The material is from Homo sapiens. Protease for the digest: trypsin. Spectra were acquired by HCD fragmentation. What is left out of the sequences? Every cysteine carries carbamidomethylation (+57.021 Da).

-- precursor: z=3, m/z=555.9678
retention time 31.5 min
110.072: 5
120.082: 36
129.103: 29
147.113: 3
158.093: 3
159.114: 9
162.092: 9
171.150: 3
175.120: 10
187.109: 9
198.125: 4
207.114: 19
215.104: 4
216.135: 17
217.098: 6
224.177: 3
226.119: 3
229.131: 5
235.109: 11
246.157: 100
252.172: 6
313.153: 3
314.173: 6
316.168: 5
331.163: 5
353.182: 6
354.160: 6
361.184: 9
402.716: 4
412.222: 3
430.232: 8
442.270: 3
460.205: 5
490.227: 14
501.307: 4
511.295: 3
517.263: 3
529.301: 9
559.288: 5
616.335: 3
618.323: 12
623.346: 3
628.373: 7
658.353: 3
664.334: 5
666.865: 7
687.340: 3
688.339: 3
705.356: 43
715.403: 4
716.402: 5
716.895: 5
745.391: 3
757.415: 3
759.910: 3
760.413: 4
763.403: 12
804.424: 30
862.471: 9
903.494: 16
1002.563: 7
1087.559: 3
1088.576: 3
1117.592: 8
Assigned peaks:
* 175.120 = y1 +R
* 246.157 = y2 +A
* 361.184 = y3 +D
* 490.227 = y4 +E
* 618.323 = y5 +K
* 705.356 = y6 +S
* 353.182 = y6^2+
* 804.424 = y7 +V
* 402.716 = y7^2+
* 903.494 = y8 +V
* 1002.563 = y9 +V
* 1117.592 = y10 +D
* 623.346 = y11^2+ +K
* 666.865 = y12^2+ +S
* 716.402 = y13^2+ +V
* 759.910 = y14^2+ +S
* 235.109 = b2 +FS
* 664.334 = b6
* 763.403 = b7 +V
* 862.471 = b8 +V
* 158.093 = y1-17
* 229.131 = y2-17
* 687.340 = y6-18
* 658.353 = y12-17^2+
* 217.098 = b2-18
* 316.168 = b3-18
* 745.391 = b7-18
* 207.114 = a2
* 159.114 = internal-SV-28
* 187.109 = internal-SV
* 198.125 = internal-SK-18
* 215.104 = internal-DV
* 216.135 = internal-SK
* 313.153 = internal-SKD-18
* 314.173 = internal-DVV
* 331.163 = internal-SKD
* 430.232 = internal-VSKD
* 442.270 = internal-KDVV
* 460.205 = internal-SKED
* 120.082 = imm. F
* 760.413 = y14^2+ isotope
Match: FSVSKDVVVSKEDAR
Assignment confidence: 99%
Alternatives: none
Organism: Homo sapiens
Neutral mass: 1664.882 Da
Order not fixed by the main ion series: none